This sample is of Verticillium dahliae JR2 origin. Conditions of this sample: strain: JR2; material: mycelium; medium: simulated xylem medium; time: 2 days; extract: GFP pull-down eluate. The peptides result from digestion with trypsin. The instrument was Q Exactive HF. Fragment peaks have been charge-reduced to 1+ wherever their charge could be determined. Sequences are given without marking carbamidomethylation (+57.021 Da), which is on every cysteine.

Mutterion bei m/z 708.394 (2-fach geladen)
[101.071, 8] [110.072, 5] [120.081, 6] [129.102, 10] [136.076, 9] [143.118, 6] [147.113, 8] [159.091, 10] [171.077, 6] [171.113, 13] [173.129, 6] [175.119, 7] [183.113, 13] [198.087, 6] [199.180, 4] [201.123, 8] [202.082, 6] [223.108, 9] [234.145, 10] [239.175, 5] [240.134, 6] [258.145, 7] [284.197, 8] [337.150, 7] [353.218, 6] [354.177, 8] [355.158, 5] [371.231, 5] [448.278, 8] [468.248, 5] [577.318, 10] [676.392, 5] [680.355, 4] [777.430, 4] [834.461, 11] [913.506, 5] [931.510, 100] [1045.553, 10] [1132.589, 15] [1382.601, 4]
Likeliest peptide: LGLSNPGTVETLSK, 99%
Mods: none | Calculated monoisotopic mass: 1414.7668 Da | Intensity explained: 73% | Bond coverage: 11 of 13 | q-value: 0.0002 | Species: Verticillium dahliae | Precursor neutral mass: 1414.773 Da
Marked peaks:
[101.071, 8](n/a) [110.072, 5](n/a) [120.081, 6](n/a) [129.102, 10](y1-H2O+) [136.076, 9](n/a) [143.118, 6](a2+) [147.113, 8](y1+) [159.091, 10](n/a) [171.077, 6](n/a) [171.113, 13](b2+) [173.129, 6](int. LS-CO) [175.119, 7](n/a) [183.113, 13](int. LS-H2O) [198.087, 6](n/a) [199.180, 4](n/a) [201.123, 8](int. LS) [202.082, 6](int. SN) [223.108, 9](n/a) [234.145, 10](y2+) [239.175, 5](n/a) [240.134, 6](int. GLS-H2O) [258.145, 7](int. GLS) [284.197, 8](b3+) [337.150, 7](n/a) [353.218, 6](b4-H2O+) [354.177, 8](n/a) [355.158, 5](n/a) [371.231, 5](b4+) [448.278, 8](y4+) [468.248, 5](b5-NH3+) [577.318, 10](y5+) [676.392, 5](y6+) [680.355, 4](n/a) [777.430, 4](y7+) [834.461, 11](y8+) [913.506, 5](y9-H2O+) [931.510, 100](y9+) [1045.553, 10](y10+) [1132.589, 15](y11+) [1382.601, 4](n/a)